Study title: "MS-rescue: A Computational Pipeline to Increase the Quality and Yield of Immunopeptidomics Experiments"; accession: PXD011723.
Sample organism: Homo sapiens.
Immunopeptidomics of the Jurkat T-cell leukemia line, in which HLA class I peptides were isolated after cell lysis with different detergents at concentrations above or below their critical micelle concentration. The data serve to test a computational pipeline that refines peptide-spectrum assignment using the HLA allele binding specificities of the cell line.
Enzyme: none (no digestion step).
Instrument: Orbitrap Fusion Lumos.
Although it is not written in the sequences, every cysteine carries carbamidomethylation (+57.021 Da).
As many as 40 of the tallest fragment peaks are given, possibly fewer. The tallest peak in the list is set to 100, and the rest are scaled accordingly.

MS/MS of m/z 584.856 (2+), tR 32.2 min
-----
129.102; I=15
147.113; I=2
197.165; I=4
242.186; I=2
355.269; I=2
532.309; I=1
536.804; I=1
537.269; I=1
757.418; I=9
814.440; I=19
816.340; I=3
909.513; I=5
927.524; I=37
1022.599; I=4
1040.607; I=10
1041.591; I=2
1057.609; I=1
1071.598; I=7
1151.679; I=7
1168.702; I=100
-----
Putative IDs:
  KILGPQGNTIK: near certain, 99%
Mods: none
Intensity explained: 89%
Bonds covered: 7 of 10
Protein: KH domain-containing, RNA-binding, signal transduction-associated protein 1 (KHDRBS1, Q07666)
Residues: 175-185
Order taken from the database: P5-Q6, G7-T9
Peak annotations: 1168.702 prec+, 927.524 y9+, 814.440 y8+, 129.102 y1-H2O+, 1040.607 y10+, 757.418 y7+, 909.513 b9+, 1022.599 b10+, 242.186 b2+, 355.269 b3+, 147.113 y1+, 532.309 y5+